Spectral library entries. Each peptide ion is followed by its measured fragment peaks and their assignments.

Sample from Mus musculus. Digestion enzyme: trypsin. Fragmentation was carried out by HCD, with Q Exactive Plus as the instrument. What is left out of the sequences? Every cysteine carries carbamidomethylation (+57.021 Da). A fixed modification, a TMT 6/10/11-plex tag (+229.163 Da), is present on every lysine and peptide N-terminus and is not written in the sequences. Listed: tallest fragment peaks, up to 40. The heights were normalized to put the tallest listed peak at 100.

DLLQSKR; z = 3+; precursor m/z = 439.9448
101.071:12 <immonium Q>
112.087:10 <immonium R-NH3>
158.092:10 <y1-NH3>
173.149:9
175.118:42 <y1>
176.159:5
230.169:79 <intact tag>
273.212:9
317.201:16 <a1>
345.196:72 <b1>
376.275:19
430.285:14 <a2>
433.941:11 <precursor-H2O 3+>
458.279:84 <b2>
487.319:63 <y6 2+>
515.348:9 <y2-NH3>
521.290:5
544.833:19
558.358:13
559.374:15
571.363:37 <b3>
572.850:11
573.340:16
573.845:19
580.350:23
580.850:37
581.352:71
581.855:100
583.123:12
602.377:17 <y3-NH3>
649.383:10
699.421:17 <b4>
713.411:11
720.421:24
721.421:39
723.430:31
730.437:9 <y4-NH3>
818.514:5
1005.566:12
1007.583:11
Probability: 95%

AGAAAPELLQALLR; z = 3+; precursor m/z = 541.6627
110.071:6
120.081:5
125.107:10
136.075:7
175.118:21 <y1>
192.118:6
193.121:50
199.107:17
218.100:15
227.102:30
230.169:12 <intact tag>
242.149:6
247.098:16
248.180:9
271.176:5 <y2-NH3>
288.202:7 <y2>
290.172:6
291.131:10
292.188:100
306.203:7
313.185:9 <internal-LQA>
318.135:20
318.159:10
333.178:11
336.145:34
340.185:7 <internal-PEL>
351.188:5
358.227:6 <b2>
401.269:6 <a3>
429.265:29 <b3>
472.327:15 <y4>
483.298:17
500.301:55 <b4>
543.344:10 <a5>
571.338:55 <b5>
600.381:24 <y5>
713.464:17 <y6>
797.432:25 <b7>
826.548:13 <y7>
955.591:7 <y8>
Probability: 99%